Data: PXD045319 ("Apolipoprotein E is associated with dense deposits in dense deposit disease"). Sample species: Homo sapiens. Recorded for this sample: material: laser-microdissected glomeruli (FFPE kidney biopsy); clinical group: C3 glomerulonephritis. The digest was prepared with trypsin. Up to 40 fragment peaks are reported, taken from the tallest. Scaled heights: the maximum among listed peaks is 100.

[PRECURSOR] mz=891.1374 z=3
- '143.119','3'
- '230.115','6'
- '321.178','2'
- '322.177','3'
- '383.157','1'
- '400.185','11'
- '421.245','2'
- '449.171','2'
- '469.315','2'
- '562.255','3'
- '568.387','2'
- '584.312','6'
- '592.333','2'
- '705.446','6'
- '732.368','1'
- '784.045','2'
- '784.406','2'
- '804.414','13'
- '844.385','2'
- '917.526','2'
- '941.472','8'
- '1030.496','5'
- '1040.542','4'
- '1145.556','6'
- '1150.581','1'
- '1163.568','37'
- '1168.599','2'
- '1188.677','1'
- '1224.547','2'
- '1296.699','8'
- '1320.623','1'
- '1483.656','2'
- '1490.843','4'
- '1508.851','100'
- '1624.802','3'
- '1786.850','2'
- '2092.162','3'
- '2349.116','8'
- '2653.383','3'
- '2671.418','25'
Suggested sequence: no confident match